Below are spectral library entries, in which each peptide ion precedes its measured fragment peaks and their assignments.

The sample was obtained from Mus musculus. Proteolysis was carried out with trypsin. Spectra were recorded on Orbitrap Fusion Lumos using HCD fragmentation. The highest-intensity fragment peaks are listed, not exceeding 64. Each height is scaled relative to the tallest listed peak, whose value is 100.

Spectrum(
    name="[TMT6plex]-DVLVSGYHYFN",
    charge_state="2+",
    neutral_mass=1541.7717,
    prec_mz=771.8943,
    x=[120.08,133.06,136.08,178.20,178.21,185.16,193.10,213.16,230.17,263.10,273.13,273.21,280.13,283.14,284.10,301.13,311.14,328.71,340.14,345.20,358.15,363.22,376.28,391.73,416.27,417.19,430.19,443.28,444.27,445.18,448.20,464.19,496.28,527.80,528.81,529.35,536.80,541.80,550.80,557.35,563.22,576.39,580.25,608.25,618.33,623.33,628.42,656.42,691.42,715.45,725.44,743.45,782.46,799.47,800.47,817.50,917.53,935.54,945.52,962.54,963.53,1072.60,1100.59],
    intensity=[5,2,31,2,3,2,1,1,6,1,12,2,4,10,1,10,3,2,1,14,1,3,3,4,6,2,5,1,23,2,1,2,1,2,3,5,9,3,14,48,1,1,3,1,3,1,5,38,1,1,5,22,22,2,88,2,2,60,2,1,100,2,2],
    ion=["Imm-F","y1","Imm-Y","","","int(VL-CO)","","int(VL)","intact tag","y2-NH3","int(YH-CO)","","y2","int(YF-CO)","","int(YH)","int(YF)","","","b1","int(GYH)","","","","a2","","","","b2","int(SGYH)","int(HYF)","int(YHY)","","","","a3","","b8-H2O++","b8++","b3","y4-NH3","","y4","","","b9-H2O++","a4","b4","","a5","b5-H2O","b5","b6-H2O","","b6","","","a7","b7-H2O","","b7","a8","b8"]
)
Assignment confidence: 0.99